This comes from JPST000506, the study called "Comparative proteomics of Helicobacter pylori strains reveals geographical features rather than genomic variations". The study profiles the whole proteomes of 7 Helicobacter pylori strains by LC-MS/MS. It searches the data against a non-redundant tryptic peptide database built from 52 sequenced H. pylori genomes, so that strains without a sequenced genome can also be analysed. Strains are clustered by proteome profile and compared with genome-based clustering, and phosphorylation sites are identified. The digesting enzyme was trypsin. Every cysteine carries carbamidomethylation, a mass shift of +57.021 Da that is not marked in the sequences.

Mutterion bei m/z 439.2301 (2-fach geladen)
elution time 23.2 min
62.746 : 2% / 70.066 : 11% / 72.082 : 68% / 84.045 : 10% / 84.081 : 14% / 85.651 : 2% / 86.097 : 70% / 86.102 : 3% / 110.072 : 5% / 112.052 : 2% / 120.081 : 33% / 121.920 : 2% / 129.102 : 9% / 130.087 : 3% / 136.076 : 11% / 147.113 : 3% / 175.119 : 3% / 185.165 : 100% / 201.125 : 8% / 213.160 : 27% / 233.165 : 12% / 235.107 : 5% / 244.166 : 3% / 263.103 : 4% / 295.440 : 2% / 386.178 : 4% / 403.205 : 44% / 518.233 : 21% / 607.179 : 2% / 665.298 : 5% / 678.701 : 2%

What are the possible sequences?
VLFDGGNR
Match confidence: 0.95
Alternatives: none in contention

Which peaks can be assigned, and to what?
72.082 immonium V, 86.097 immonium L/I, 120.081 immonium F, 175.119 y1, 185.165 a2, 213.160 b2, 235.107 internal-FD-CO, 263.103 internal-FD, 386.178 y4-NH3, 403.205 y4, 518.233 y5, 665.298 y6

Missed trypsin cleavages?
No.

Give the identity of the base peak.
m/z 185.165 is due to a2, that is, the first 2 residues (VL), charge 1+, minus CO.

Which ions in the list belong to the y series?
y1, y4, y5 and y6.

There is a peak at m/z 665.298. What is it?
The m/z 665.298 peak is y6, meaning the last 6 residues (FDGGNR), charge 1+.